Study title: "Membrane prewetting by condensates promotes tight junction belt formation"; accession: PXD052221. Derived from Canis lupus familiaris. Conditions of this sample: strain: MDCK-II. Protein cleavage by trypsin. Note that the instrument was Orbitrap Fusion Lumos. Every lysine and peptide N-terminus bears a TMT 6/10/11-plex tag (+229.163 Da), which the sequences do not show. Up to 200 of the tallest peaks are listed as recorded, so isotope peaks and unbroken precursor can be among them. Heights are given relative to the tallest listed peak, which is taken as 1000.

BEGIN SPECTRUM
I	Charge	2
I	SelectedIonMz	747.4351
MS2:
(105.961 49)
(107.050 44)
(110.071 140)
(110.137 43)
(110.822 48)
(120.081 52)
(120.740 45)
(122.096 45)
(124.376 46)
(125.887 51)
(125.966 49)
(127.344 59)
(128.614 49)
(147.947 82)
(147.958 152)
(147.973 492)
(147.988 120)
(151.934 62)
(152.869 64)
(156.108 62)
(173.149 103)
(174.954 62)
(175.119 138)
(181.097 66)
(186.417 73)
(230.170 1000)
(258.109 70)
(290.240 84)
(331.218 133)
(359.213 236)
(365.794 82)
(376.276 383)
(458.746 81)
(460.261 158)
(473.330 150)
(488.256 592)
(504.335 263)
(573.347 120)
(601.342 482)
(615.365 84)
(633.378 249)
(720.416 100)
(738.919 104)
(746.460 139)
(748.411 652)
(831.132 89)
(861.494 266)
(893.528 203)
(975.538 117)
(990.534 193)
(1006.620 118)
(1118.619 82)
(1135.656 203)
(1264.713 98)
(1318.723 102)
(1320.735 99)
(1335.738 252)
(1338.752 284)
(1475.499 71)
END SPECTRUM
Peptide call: EELFIEQK
Est. probability: 0.99
Mods: only the fixed ones
Formula: C63[13C]8H114N12[15N]2O20
Precursor error: +0.9 ppm
Explained intensity: 51%
Backbone bonds with an ion: 6 of 7
Protein: Nucleolar protein 7 (NOL7, A0A8C0SYF7)
Position in protein: 104-111
Species: Canis lupus
Observed mass: 1492.856 Da
Fragment matches: immonium F = 120.081, intact tag = 230.170, int(EQ) = 258.109, a1 = 331.218, b1 = 359.213, y1 = 376.276, a2 = 460.261, b2 = 488.256, y2 = 504.335, a3 = 573.347, b3 = 601.342, y3-H2O = 615.365, y3 = 633.378, precursor-NH3²⁺ = 738.919, b5 = 861.494, y5 = 893.528, b6 = 990.534, y6 = 1006.620, y7 = 1135.656